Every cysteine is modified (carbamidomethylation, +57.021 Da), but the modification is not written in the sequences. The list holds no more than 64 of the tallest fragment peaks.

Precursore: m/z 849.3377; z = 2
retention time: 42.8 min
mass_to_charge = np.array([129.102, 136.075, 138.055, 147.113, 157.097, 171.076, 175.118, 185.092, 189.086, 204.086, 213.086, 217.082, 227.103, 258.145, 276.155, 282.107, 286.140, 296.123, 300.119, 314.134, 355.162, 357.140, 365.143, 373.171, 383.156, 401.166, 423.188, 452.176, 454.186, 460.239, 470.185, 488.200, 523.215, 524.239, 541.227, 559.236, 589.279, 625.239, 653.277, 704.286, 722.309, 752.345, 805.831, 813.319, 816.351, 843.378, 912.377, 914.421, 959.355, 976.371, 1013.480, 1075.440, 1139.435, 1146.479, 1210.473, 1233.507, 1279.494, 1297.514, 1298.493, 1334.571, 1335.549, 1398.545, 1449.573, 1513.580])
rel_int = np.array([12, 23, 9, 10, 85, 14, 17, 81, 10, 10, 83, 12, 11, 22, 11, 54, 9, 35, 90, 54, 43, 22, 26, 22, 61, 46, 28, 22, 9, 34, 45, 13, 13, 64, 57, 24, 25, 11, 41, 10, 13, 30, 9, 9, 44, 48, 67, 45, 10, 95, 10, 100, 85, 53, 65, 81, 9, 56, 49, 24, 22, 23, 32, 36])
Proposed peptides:
1. SPDTSAYCYETM[Oxidation]EK (near certain, 99%)
Mods: oxidation on M12; Theoretical neutral mass: 1696.6597 Da; Bond coverage: 13 of 13; Source protein: Microtubule-associated protein 1B (Map1b, P14873); Protein's organism: Mus musculus; Precursor neutral mass: 1696.661 Da
What each peak is: y1 +K 147.113, y2 +E 276.155, y3 +M[Oxidation] 423.188, y4 +T 524.239, y5 +E 653.277, y6 +Y 816.351, y7 +C 976.371, y8 +Y 1139.435, y9 +A 1210.473, y10 +S 1297.514, y11 +T 1398.545, y12 +D 1513.580, y13++ +P 805.831, b2 +SP 185.092, b3 +D 300.119, b4 +T 401.166, b5 +S 488.200, b6 +A 559.236, y1-H2O 129.102, y2-H2O 258.145, y4-CH4SO 460.239, y5-CH4SO 589.279, y6-CH4SO 752.345, y7-CH4SO 912.377, y7-NH3 959.355, y8-CH4SO 1075.440, y9-CH4SO 1146.479, y10-CH4SO 1233.507, y10-H2O 1279.494, b3-H2O 282.107, b4-H2O 383.156, b5-H2O 470.185, b6-H2O 541.227, b7-H2O 704.286, a2 157.097, a4 373.171, internal TS-H2O 171.076, internal TS 189.086, internal PD 213.086, internal DT 217.082, internal PDT-H2O 296.123, internal PDT 314.134, imm. Y 136.075

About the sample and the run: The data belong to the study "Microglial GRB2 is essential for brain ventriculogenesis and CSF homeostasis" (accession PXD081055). Material from Mus musculus was analysed. Recorded for this sample: material: whole brain; genotype: wild type (Grb2 fl/fl control). Digest: trypsin. Mass spectrometer Q Exactive Plus, fragmentation HCD.